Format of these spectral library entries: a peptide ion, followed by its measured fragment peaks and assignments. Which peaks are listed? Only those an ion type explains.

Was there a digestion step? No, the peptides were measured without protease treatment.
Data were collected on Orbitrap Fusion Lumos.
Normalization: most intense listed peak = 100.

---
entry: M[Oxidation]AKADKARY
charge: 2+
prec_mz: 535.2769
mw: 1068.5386
mz: [191.084, 219.079, 526.270, 526.764, 533.237, 537.313, 652.340, 723.377, 851.471, 888.468, 922.510, 1069.542]
rel: [3, 2, 1, 2, 2, 4, 4, 12, 13, 2, 5, 100]
assignment: ["a2", "b2", "parent-H2O++", "parent-NH3++", "b5", "y4", "y5", "y6", "y7", "b8", "y8", "parent"]
Confidence in the match: secure

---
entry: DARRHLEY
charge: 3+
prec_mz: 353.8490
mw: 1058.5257
mz: [102.055, 110.071, 136.075, 159.075, 182.080, 250.139, 293.112, 343.171, 366.697, 384.244, 482.247, 499.271, 608.334, 619.304, 636.331, 721.418, 749.413, 850.460, 878.457]
rel: [12, 40, 100, 3, 42, 15, 10, 3, 3, 4, 6, 38, 73, 54, 89, 67, 22, 64, 22]
assignment: ["Imm-E", "Imm-H", "Imm-Y", "a2", "y1", "b4++", "y2-H2O", "b3", "b6-NH3++", "int ARR", "b4-NH3", "b4", "a5", "b5-NH3", "b5", "a6", "b6", "a7", "b7"]
Confidence in the match: secure

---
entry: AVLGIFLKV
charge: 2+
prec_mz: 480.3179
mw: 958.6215
mz: [118.086, 120.081, 143.118, 171.112, 185.164, 213.159, 229.154, 233.164, 242.185, 246.180, 261.159, 284.196, 310.211, 313.222, 318.180, 341.217, 359.264, 389.254, 426.306, 431.264, 454.299, 488.319, 506.332, 601.367, 619.415, 676.437, 789.521, 888.588]
rel: [2, 11, 100, 55, 5, 2, 3, 5, 14, 33, 7, 17, 1, 1, 36, 7, 16, 3, 3, 37, 1, 1, 28, 1, 13, 65, 93, 4]
assignment: ["y1", "Imm-F", "a2", "b2", "int VL-CO", "int VL", "y2-NH3", "int IF-CO", "int LK", "y2", "int IF", "b3", "y5++", "a4", "int GIF", "b4", "y3", "int FLK", "a5", "int LGIF", "b5", "y4-H2O", "y4", "b6", "y5", "y6", "y7", "y8"]
Confidence in the match: secure